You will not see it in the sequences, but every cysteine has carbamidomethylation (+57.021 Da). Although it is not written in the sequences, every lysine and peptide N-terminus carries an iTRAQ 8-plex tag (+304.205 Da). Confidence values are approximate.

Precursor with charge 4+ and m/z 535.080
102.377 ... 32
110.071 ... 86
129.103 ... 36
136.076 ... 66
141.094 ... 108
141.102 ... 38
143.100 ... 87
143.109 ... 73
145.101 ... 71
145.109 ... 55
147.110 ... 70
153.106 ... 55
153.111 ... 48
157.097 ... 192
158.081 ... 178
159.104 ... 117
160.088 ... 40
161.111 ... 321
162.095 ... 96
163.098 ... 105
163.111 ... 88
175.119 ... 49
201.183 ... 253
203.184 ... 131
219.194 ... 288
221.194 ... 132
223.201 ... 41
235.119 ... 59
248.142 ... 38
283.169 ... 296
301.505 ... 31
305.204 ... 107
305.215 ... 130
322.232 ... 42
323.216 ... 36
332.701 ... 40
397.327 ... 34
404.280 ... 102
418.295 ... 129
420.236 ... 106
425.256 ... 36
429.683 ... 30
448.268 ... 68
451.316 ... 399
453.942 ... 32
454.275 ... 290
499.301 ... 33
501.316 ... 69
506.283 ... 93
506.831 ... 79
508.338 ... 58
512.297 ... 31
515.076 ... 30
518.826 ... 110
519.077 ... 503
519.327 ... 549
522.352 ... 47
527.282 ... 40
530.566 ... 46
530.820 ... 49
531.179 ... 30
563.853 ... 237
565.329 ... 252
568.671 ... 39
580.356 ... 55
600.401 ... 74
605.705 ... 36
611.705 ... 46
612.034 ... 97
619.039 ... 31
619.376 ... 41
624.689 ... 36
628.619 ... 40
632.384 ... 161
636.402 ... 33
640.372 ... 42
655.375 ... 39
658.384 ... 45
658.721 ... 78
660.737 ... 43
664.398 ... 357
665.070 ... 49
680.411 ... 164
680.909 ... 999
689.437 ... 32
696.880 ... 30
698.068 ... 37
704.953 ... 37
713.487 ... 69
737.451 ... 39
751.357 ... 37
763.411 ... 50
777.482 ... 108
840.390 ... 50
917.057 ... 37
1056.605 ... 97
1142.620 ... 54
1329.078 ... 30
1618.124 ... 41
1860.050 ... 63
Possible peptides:
1. IM[Oxidation]VLPHNKEK 99%
PTMs: oxidation on M2 | Share of listed intensity explained: 44% | Neutral mass: 2136.291 Da | Stretches of unproven order: none
Assigned peaks:
imm. H 110.071
tag ion 305.215
b1 418.295
y1 451.316
y6+++ 454.275
y3++ 506.831
prec-CH4SO++++ 519.077
prec-CH4SO++++ iso1 519.327
prec-NH3++++ 530.820
y4++ 563.853
b2 565.329
y2 580.356
b3-CH4SO 600.401
y5++ 632.384
a3 636.402
b3 664.398
y6++ 680.909
b4-CH4SO 713.487
y7++ 737.451
b4 777.482

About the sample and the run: Species of origin: Phaeodactylum tricornutum. Recorded for this sample: material: cells; fraction: fraction 3. Instrument | LTQ Orbitrap Velos.